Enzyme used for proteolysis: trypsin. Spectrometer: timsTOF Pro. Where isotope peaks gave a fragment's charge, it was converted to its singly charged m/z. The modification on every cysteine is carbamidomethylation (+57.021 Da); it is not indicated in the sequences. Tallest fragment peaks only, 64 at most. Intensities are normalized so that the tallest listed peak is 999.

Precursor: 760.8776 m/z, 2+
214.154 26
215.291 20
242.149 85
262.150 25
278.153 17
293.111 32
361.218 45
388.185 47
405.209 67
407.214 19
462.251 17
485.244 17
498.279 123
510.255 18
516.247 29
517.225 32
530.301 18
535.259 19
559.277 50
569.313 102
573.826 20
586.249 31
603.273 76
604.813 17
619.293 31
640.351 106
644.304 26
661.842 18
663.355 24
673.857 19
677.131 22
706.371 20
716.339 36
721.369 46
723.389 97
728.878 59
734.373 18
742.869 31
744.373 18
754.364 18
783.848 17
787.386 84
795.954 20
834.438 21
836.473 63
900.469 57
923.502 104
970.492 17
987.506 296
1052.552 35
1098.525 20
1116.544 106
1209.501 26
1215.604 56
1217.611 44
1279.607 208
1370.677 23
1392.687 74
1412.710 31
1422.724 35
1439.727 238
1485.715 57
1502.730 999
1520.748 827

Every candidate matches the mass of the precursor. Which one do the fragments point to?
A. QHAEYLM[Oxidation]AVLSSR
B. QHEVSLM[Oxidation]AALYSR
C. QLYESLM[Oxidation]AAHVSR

The answer is C. Matched b and y ion counts: 2 for A, 2 for B and 14 for C.

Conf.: firm, 99%
Matched peaks: a2 at 214.15; b2 at 242.15; y2 at 262.15; y3 at 361.22; b3-NH3 at 388.19; b3 at 405.21; y9-H2O++ at 485.24; y4 at 498.28; b4-H2O at 516.25; b4-NH3 at 517.23; y5 at 569.31; b5-H2O at 603.27; y6 at 640.35; a6 at 706.37; y7-CH4SO at 723.39; parent-CH4SO++ at 728.88; b6 at 734.37; y7 at 787.39; y8-CH4SO at 836.47; y8 at 900.47; y9-CH4SO at 923.50; y9 at 987.51; y10-CH4SO at 1052.55; y10-H2O at 1098.53; y10 at 1116.54; y11-CH4SO at 1215.60; y11 at 1279.61; y12 at 1392.69; parent at 1520.75